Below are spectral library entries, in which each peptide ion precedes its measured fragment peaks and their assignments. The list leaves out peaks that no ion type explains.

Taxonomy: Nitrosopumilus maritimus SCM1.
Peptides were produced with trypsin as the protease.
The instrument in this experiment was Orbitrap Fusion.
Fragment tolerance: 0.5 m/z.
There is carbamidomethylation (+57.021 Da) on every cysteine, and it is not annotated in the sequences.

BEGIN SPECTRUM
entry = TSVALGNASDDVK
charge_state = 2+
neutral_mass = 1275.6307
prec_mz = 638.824
#Peak m/z, Int., Annotation
129.1, 6, y1-H2O
147.1, 11, y1
161.1, 7, a2
171.1, 16, b2-H2O
189.1, 16, b2
246.2, 11, y2
270.2, 33, b3-H2O
288.1, 20, b3
341.2, 8, b4-H2O
359.2, 26, b4
454.3, 10, b5-H2O
563.3, 13, y5
634.3, 10, y6
748.4, 11, y7
749.4, 6, y7 isotope
805.4, 100, y8
806.4, 38, y8 isotope
918.5, 46, y9
919.5, 19, y9 isotope
989.5, 46, y10
990.5, 28, y10 isotope
1088.6, 10, y11
1089.6, 7, y11 isotope
END SPECTRUM
Chance of being right: 99%

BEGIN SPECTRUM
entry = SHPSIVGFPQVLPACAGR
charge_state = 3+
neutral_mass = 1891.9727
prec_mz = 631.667
#Peak m/z, Int., Annotation
175.1, 13, y1
225.1, 12, b2
316.2, 33, y6++
534.8, 19, y10++
575.4, 17, b11++
621.4, 15, b6
678.4, 23, b7
744.5, 44, y7
745.4, 16, y7 isotope
797.5, 19, a8
825.5, 100, b8
826.5, 37, b8 isotope
843.5, 38, y8
844.5, 13, y8 isotope
971.6, 12, y9
1050.6, 34, b10
1051.5, 23, b10 isotope
1068.6, 12, y10
1149.7, 17, b11
END SPECTRUM
Chance of being right: 99%